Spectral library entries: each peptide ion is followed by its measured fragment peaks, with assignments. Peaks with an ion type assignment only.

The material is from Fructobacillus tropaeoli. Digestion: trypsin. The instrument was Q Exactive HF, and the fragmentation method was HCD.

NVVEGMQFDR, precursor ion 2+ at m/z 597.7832
72.081, 51 = imm V; 87.056, 3 = a1; 88.040, 8 = imm D; 101.071, 2 = imm Q; 102.056, 2 = imm E; 120.081, 9 = imm F; 175.119, 17 = y1; 186.124, 100 = a2;
201.124, 6 = int(VE-CO); 214.119, 47 = b2; 229.119, 5 = int(VE); 286.141, 2 = int(VEG); 296.160, 2 = b3-NH3; 313.187, 10 = b3; 437.215, 3 = y3; 565.269, 2 = y4;
753.335, 9 = y6; 882.373, 3 = y7
Probability correct: 0.98

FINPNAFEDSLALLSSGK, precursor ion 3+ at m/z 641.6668
60.045, 7 = imm S; 70.066, 6 = imm P; 84.045, 5 = imm E-H2O; 84.081, 3 = imm K-NH3; 86.097, 100 = imm L/I; 87.056, 4 = imm N; 102.055, 7 = imm E; 120.081, 50 = imm F;
129.102, 6 = y1-H2O; 147.112, 5 = y1; 157.133, 4 = int(LA-CO); 173.129, 3 = int(SL-CO); 185.129, 5 = int(LA); 201.124, 3 = int(SL); 204.134, 7 = y2; 212.103, 7 = int(NP);
233.164, 19 = a2; 261.160, 8 = b2; 277.118, 3 = int(FE); 283.139, 6 = int(PNA); 291.166, 12 = y3; 298.214, 2 = int(LAL); 375.201, 8 = b3; 378.198, 24 = y4;
392.146, 2 = int(FED); 397.184, 2 = int(NPNA); 430.210, 2 = int(PNAF); 491.282, 14 = y5; 604.367, 12 = y6; 657.336, 4 = b6; 675.403, 17 = y7
Probability correct: 0.99